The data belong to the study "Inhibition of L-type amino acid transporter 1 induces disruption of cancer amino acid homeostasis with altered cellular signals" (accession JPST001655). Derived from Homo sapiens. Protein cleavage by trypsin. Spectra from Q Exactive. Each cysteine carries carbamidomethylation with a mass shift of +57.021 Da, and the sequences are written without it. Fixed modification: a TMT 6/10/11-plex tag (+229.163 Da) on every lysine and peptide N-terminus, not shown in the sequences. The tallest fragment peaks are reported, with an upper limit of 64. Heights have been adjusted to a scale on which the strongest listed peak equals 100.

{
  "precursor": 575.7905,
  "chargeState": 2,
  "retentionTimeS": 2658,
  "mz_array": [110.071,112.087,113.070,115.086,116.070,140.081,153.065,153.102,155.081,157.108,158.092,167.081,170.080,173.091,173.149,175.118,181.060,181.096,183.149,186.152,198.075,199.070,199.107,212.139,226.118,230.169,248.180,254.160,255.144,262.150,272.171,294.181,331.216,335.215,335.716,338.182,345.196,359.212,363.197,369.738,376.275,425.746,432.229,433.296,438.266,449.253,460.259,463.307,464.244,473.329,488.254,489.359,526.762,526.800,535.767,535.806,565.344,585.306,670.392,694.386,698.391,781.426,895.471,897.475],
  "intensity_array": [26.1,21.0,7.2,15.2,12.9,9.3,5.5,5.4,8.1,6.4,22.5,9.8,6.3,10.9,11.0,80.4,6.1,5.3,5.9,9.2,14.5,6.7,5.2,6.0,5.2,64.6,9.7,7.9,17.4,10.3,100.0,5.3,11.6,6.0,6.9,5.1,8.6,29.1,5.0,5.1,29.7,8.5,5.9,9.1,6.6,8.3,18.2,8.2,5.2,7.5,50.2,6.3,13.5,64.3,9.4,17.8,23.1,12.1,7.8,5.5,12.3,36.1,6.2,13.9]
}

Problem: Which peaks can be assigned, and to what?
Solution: 175.118 y_1, 272.171 y_2, 359.212 b_1, 488.254 b_2, 585.306 b_3, 698.391 b_4, 157.108 y_1-H2O, 158.092 y_1-NH3, 254.160 y_2-H2O, 255.144 y_2-NH3, 565.344 y_5-H3PO4, 694.386 y_6-H3PO4, 781.426 b_5-H3PO4, 331.216 a_1, 460.259 a_2, 670.392 a_4, 526.800 prec-H3PO4++, 112.087 immonium R-NH3, 230.169 tag ion

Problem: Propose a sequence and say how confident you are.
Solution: {"EEPLT(+79.97)PR": "99%"}